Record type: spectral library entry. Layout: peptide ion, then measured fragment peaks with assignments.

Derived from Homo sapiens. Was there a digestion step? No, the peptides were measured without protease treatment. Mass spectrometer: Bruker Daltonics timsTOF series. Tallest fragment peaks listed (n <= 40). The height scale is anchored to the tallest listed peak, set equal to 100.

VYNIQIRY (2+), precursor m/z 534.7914
235.144 2 a2
338.180 2 y2
377.178 4 b3
416.252 1
418.741 1
434.232 1
451.264 6 y3
511.325 1 int IQIR
529.339 2
541.298 2
562.304 2
574.327 2
579.320 27 y4
609.348 1
625.370 3
630.386 1
632.355 2
643.382 6
653.364 2
655.222 2
664.349 1
675.381 1 y5-17
691.328 1
692.405 26 y5
702.389 3
734.418 2
753.420 4
789.422 7 y6-17
806.448 100 y6
817.415 8
851.397 2
913.564 1
952.482 5 y7-17
969.509 29 y7
980.477 4
1048.630 3
1052.555 3
1063.015 1
1069.637 6
1177.597 6
Reliability: near certain, 99%

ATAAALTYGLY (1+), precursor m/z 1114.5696
322.137 20 int TYG
368.192 16 b5-18
386.195 18 b5
407.225 22
428.245 24
435.218 15 int LTYG
446.213 16
454.259 19
469.232 31
472.212 20
481.268 26 b6-18
487.250 29
499.285 27 b6
511.274 24
515.237 16
556.304 26
561.265 29
564.306 21
572.333 24 a7
582.321 73 b7-18
591.322 15
600.331 69 b7
608.248 20
616.295 31 y5
632.301 28
656.329 16
674.351 31
689.318 21
707.325 16
728.352 22
731.371 17
745.385 100 b8-18
763.384 25 b8
802.405 83 b9-18
820.416 83 b9
844.456 22
915.486 36 b10-18
933.501 55 b10
1096.561 27 parent-18
1116.492 23
Reliability: near certain, 99%

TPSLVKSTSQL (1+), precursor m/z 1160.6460
235.140 6
263.134 6
311.131 9
399.218 22 b4
473.219 6
480.274 6 b5-18
489.152 13
498.288 44 b5
553.091 6
626.385 52 b6
631.328 8
651.290 6
663.363 85 y6
678.279 7
685.333 7
695.402 9 b7-18
713.414 40 b7
761.238 11
762.433 14 y7
773.263 7
789.323 7
796.446 26 b8-18
814.462 41 b8
845.266 6
857.478 15
875.507 12 y8
883.478 20 b9-18
901.493 57 b9
962.544 20 y9
1011.548 18 b10-18
1029.554 100 b10
1030.355 8
1047.561 10
1114.637 6
1116.623 28
1118.514 22
1124.632 19
1142.636 65 parent-18
1145.582 6
1162.284 8
Reliability: near certain, 99%

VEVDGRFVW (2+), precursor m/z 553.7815
343.159 12
464.289 8
540.270 11
571.330 13
582.355 5
605.296 6
611.388 9
651.352 7
656.328 9 b6
664.352 24 y5
668.383 88
674.357 13
695.431 10
749.460 14
767.453 8
775.394 6 a7
779.378 57 y6
791.384 14
803.399 15 b7
843.448 32
866.434 5
874.462 7
878.445 100 y7
881.492 24
896.493 8
902.476 13
905.429 12
907.481 7
942.526 13
953.410 5
976.441 7
993.541 20
1007.496 22 y8
1025.480 5
1046.517 8
1064.522 21
1105.593 14
1107.584 19
1489.688 6
1503.772 5
Reliability: near certain, 99%

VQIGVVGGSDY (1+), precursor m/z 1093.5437
317.115 14
341.245 16
369.246 19 int IGVV
381.206 18
384.219 18
398.237 37 b4
416.170 20
469.312 22 a5
480.276 21 b5-17
484.277 19
497.301 98 b5
505.221 12
525.287 17
538.313 21
541.312 14
554.321 28
568.381 20 a6
579.231 23 y6-18
579.351 11 b6-17
585.277 15
596.367 84 b6
597.248 100 y6
612.265 30
625.384 12
641.346 11
656.301 11
657.286 28
696.315 15 y7
710.416 29 b8
725.341 21
735.331 11 y8-18
754.335 26
770.454 12
797.449 21 b9
823.366 43
866.423 77 y9
912.469 30 b10
1075.538 21 parent-18
1076.497 23 parent-17
1095.460 26
Reliability: near certain, 99%

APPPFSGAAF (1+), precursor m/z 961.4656
281.088 9
351.104 9
355.115 9
389.133 8
396.147 11
399.113 10
423.226 9
437.248 18
439.247 11
448.234 14
467.195 12
482.271 11 a5
489.206 10
491.259 9
499.254 14
503.263 12
510.260 12 b5
529.237 11
531.255 8 int PFSGAA
533.238 11
570.251 10
577.225 11
591.207 8
597.287 13 b6
600.303 8
605.254 8
610.336 9
643.225 9
654.317 10 b7
660.308 13
697.360 17 a8
725.358 16 b8
793.378 100 y8
796.383 31 b9
814.391 13
890.433 40 y9
892.436 11
943.448 10 parent-18
944.377 10
963.384 20
Reliability: near certain, 99%